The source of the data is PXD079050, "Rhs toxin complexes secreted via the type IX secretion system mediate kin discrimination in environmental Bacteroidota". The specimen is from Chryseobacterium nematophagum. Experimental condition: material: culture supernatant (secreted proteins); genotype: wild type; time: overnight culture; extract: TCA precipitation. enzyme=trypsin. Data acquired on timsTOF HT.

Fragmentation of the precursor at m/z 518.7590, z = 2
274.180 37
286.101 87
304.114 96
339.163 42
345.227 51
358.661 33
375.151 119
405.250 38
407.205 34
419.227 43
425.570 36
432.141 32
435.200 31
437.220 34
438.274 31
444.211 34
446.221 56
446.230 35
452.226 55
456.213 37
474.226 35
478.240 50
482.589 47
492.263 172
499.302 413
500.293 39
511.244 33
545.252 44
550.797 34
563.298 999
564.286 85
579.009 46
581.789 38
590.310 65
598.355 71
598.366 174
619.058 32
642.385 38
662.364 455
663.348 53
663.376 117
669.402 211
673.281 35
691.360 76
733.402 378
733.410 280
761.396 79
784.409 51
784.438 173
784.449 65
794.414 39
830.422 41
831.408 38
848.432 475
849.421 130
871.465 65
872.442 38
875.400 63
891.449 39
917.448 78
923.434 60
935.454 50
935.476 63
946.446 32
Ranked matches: {"TSDAVAM(ox)AVR": "very high"}
Chemical formula: C41H73N13O16S
Monoisotopic mass: 1035.5019 Da
Share of listed intensity explained: 61%
Bonds covered: 7 of 9
Protein: Bifunctional nuclease family protein (D1631_11595, A0A3M7TG96)
Position in protein: 110-119
Neutral mass: 1035.503 Da
Residues whose order the peaks leave open: A8-R10
Matched peaks:
286.101,b3-H2O
304.114,b3
345.227,y3
375.151,b4
456.213,b5-H2O
474.226,b5
492.263,y4
499.302,y5-CH4SO
545.252,b6
563.298,y5
598.366,y6-CH4SO
662.364,y6
669.402,y7-CH4SO
733.402,y7
830.422,y8-H2O
831.408,y8-NH3
848.432,y8
871.465,y9-CH4SO
917.448,y9-H2O
935.454,y9